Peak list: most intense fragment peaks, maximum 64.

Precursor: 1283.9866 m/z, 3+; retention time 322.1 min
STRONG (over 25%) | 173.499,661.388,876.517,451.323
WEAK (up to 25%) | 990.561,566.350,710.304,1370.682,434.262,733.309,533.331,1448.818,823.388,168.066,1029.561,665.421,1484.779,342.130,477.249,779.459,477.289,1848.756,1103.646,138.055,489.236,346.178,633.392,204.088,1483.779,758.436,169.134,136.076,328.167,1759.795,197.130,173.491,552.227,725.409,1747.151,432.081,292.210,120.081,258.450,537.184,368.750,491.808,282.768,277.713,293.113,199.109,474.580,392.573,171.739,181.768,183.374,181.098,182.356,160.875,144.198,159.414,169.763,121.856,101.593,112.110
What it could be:
1. [TMTpro]-EVQPPSSPEDIPVYEEDWPTFLNPNVDK[TMTpro] [very strong, 99%]
PTMs: a TMTpro tag on the N-terminus and a TMTpro tag on K28
Chemical formula: C163[13C]14H263N35[15N]4O56
Theoretical neutral mass: 3848.9282 Da
Bond coverage: 15 of 27
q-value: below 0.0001
Fragment assignments:
120.081: immonium F
136.076: immonium Y
169.134: internal PV-CO
181.098: internal PT-H2O
197.130: internal PV
199.109: internal PT
293.113: internal YE
328.167: internal PTF-H2O
342.130: internal PED
346.178: internal PTF
434.262: b1
451.323: y1
489.236: internal PVYE
533.331: b2
537.184: internal YEED
566.350: y2
633.392: a3
661.388: b3
665.421: y3
733.309: internal PVYEED
758.436: b4
779.459: y4
876.517: y5
990.561: y6
1029.561: b7
1103.646: y7
1370.682: b10
1448.818: y10
1483.779: b11
1484.779: b11 isotope

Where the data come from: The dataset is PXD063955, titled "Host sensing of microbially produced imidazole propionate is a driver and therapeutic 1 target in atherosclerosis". Organism: Mus musculus. Proteins were subjected to digestion with trypsin. The mass spectrometer used was Orbitrap Fusion, with HCD as the fragmentation method.